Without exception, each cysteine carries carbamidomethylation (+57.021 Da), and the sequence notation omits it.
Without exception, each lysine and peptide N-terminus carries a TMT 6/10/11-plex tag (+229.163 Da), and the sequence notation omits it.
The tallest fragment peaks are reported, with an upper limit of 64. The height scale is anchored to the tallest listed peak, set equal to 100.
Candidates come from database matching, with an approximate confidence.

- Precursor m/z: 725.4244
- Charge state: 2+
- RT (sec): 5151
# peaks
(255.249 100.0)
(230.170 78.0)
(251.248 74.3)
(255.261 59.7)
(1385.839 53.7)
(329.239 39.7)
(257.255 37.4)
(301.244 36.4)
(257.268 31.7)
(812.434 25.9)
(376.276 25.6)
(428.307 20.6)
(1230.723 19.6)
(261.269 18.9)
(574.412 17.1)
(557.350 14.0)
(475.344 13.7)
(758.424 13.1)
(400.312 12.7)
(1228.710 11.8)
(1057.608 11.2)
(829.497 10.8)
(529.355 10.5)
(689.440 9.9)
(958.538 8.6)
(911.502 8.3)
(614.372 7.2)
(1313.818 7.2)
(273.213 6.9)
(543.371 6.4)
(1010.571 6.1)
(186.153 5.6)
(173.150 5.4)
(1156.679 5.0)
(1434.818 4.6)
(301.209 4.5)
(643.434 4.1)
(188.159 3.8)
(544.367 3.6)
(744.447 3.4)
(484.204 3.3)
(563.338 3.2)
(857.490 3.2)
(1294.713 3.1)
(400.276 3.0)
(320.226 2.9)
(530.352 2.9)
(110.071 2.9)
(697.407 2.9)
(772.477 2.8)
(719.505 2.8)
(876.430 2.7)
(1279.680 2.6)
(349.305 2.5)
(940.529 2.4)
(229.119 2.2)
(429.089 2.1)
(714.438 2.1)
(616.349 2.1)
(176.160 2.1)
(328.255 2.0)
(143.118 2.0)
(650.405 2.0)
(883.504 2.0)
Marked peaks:
| m/z | ion |
|---|---|
| 376.276 | y1 +K |
| 475.344 | y2 +V |
| 574.412 | y3 +V |
| 689.440 | y4 +D |
| 329.239 | b1 +V |
| 428.307 | b2 +V |
| 557.350 | b3 +E |
| 614.372 | b4 +G |
| 876.430 | b6 +M[Oxidation]D |
| 772.477 | y5-CH4SO |
| 829.497 | y6-CH4SO |
| 958.538 | y7-CH4SO |
| 1057.608 | y8-CH4SO |
| 697.407 | b5-CH4SO |
| 812.434 | b6-CH4SO |
| 911.502 | b7-CH4SO |
| 1010.571 | b8-CH4SO |
| 301.244 | a1 |
| 400.312 | a2 |
| 529.355 | a3 |
| 230.170 | whole tag |
Peptide candidates:
1. VVEGM[Oxidation]DVVK | 0.99
Precursor error: +1.9 ppm
Explained intensity: 41%
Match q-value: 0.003
Neutral mass: 1448.834 Da
Order taken from the database: none

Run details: The sample was sourced from Cyprinodon variegatus. Sample conditions: run type: fraction series; material: liver; sex: male; TMT mix: 5 ethinyl estradiol 100 ng/L pools and 5 solvent control (DMSO) pools; time: 7 days exposure. The digesting enzyme was trypsin. The measurements were made on LTQ Orbitrap Elite.